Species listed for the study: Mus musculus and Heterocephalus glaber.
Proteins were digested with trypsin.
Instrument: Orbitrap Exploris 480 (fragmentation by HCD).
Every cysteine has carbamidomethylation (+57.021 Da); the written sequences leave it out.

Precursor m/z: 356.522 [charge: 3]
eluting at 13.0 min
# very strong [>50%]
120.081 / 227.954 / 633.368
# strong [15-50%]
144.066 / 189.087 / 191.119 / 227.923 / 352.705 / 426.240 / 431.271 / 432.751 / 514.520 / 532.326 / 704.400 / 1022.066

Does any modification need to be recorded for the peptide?
Negative.

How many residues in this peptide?
Peptide length = 9 residues.

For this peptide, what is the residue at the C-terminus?
Residue: arginine (R).

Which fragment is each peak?
431.271 y3 +QKR | 532.326 y4 +T | 633.368 y5 +T | 704.400 y6 +A | 352.705 y6²⁺ | 426.240 y7²⁺ +F | 189.087 a2 | 120.081 imm F

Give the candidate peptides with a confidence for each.
DTFATTQKR
Confidence: 0.99
Other candidates: none